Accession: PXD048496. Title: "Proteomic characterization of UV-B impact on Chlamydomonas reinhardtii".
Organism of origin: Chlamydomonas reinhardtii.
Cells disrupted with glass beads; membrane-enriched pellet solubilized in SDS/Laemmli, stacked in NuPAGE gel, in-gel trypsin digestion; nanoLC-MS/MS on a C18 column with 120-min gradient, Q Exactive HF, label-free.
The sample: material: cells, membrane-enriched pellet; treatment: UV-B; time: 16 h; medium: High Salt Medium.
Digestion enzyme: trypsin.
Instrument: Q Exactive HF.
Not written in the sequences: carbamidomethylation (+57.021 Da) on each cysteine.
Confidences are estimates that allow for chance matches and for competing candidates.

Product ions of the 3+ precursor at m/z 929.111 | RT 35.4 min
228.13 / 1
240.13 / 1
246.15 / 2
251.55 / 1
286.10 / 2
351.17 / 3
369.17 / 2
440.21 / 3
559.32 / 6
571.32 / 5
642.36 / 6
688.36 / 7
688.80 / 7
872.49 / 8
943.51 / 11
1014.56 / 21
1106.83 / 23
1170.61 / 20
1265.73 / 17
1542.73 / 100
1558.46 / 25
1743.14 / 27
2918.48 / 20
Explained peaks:
y2	246.15
y5	559.32
y6	688.36
y8	872.49
y9	943.51
y10	1014.56
y16	1542.73
b2	240.13
b3	369.17
b4	440.21
b3-H2O	351.17
Hits: {"(-17.03)-QKEAEAEASTSKPSGDGDAAALEALEAR": "90%"}
Modified residues: cyclisation to pyroglutamate on the N-terminus; Calculated mass: 2784.3050 Da; Bonds covered: 10 of 27; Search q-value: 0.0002; Source protein: Uncharacterized protein (CHLRE_02g105650v5, A0A2K3E2M0); Location: 40-67; Protein's organism: Chlamydomonas reinhardtii; Measured neutral mass: 2784.311 Da; Residues whose order the peaks leave open: Q1-K2, E5-K12, P13-D18, A21-L22, A24-E26, A27-R28